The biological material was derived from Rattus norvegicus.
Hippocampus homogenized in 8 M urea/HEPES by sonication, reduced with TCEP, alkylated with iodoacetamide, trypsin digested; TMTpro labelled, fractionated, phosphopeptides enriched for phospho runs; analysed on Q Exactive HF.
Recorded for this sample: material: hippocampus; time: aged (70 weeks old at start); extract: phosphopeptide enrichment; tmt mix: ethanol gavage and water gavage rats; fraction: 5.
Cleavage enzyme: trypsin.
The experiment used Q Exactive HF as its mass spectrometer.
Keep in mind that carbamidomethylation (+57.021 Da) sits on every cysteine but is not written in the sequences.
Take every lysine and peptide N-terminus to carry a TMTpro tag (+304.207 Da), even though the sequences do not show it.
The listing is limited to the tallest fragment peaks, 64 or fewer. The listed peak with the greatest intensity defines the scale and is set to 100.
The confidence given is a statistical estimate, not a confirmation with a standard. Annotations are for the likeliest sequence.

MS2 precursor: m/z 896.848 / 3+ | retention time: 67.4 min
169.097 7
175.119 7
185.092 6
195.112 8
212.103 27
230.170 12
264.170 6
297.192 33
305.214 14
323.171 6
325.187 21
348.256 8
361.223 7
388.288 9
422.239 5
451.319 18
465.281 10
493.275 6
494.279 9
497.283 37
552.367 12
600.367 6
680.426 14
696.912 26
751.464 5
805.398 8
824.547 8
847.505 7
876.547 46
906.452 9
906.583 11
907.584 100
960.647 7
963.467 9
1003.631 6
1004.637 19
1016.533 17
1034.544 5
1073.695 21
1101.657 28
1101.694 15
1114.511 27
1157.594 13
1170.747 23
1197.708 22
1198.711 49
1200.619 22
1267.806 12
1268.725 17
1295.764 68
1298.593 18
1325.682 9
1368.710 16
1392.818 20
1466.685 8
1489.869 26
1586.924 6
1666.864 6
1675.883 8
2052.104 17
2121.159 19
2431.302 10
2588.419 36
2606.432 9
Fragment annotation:
- internal PP, 195.112
- intact tag, 305.214
- internal PPQ, 323.171
- internal QPV, 325.187
- internal PQPV, 422.239
- y1, 451.319
- b3-H2O^2, 494.279
- y2, 552.367
- y3, 680.426
- y10^2, 696.912
- b2, 824.547
- y5, 876.547
- b3-H3PO4, 907.584
- b4-H3PO4, 1004.637
- y7, 1101.657
- b5-H3PO4, 1101.694
- y8, 1198.711
- y9, 1295.764
- y10, 1392.818
- y11, 1489.869
- y12, 1586.924
Leading candidate: SKT[Phospho]PPPPPPPQPVQTK
How sure: fairly confident
Also possible: none
Modified residues: phosphorylation on T3
Theoretical neutral mass: 2687.5233 Da
Explained intensity: 47%
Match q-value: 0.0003
Species: Rattus norvegicus
Measured neutral mass: 2687.522 Da